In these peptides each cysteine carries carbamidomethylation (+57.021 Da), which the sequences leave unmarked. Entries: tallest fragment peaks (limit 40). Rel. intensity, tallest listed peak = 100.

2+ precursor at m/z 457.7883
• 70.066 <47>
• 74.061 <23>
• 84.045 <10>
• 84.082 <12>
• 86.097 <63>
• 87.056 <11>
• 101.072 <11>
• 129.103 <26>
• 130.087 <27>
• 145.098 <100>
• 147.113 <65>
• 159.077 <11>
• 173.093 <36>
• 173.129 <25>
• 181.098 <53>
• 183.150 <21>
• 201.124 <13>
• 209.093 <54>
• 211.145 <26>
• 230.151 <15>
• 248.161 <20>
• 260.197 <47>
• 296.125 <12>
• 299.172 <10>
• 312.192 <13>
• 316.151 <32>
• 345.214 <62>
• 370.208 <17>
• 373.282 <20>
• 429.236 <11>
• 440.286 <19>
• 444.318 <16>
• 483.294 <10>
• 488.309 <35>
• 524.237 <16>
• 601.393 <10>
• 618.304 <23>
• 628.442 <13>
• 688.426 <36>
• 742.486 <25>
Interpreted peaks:
m/z 147.11: y1 +K
m/z 260.20: y2 +L
m/z 373.28: y3 +L
m/z 444.32: y4 +A
m/z 628.44: y6 +AL
m/z 742.49: y7 +N
m/z 173.09: b2 +TA
m/z 129.10: y1-H2O
m/z 130.09: y1-NH3
m/z 74.06: a1
m/z 145.10: a2
m/z 299.17: internal NAL
m/z 370.21: internal ANAL
m/z 84.08: imm(K-NH3)
m/z 86.10: imm(L/I)
m/z 87.06: imm(N)
Proposed sequence: TANALALLK (99%)
Modified residues: none | Elemental formula: C41H75N11O12 | Calculated mass: 913.5597 Da | Matched intensity: 47% | Protein match: Large ribosomal subunit protein uL4 C-terminal domain-containing protein (SMACR_02606, A0A8S9A057) | Position in protein: 164-172 | Precursor neutral mass: 913.562 Da | Residues whose order the peaks leave open: T1-A2, A4-L5

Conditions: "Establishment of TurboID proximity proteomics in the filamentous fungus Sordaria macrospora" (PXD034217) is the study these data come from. The sample analysed here came from Sordaria macrospora. Recorded for this sample: material: mycelium; medium: Sordaria Westergaard's medium with 50 nM biotin and 40 mg/L arginine; time: 4 days growth; treatment: biotin boost 10 µM, 30 min; extract: biotin affinity purification (Strep-Tactin). The protease used was trypsin. Instrument: Q Exactive HF. Processing: isotope clusters collapsed and converted to charge 1; other peaks left as measured.